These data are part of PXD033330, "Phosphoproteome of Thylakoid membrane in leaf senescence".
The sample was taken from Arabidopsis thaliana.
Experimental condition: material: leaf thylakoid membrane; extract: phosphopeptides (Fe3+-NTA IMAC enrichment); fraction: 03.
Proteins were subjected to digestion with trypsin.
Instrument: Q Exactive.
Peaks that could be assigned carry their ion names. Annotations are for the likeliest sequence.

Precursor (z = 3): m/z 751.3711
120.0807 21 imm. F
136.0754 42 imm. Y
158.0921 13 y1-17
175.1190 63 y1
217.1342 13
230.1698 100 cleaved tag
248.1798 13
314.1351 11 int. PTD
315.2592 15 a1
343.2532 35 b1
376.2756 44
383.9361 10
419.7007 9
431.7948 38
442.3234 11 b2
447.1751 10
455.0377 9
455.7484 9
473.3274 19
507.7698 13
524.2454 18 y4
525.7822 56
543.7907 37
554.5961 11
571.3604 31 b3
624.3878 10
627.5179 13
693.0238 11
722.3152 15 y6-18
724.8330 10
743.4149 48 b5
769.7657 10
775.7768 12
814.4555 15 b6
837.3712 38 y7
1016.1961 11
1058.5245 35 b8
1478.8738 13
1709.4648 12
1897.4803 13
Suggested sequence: (tmt)-IVEGDAEDLPFPTDYADR
Probability: 0.99
Close rivals: none
Modified residues: a TMT 6/10/11-plex tag on the N-terminus; Precursor neutral mass: 2251.091 Da; Residues the ladder does not order: G4-D5, E7-D8, L9-F11, P12-D14, Y15-D17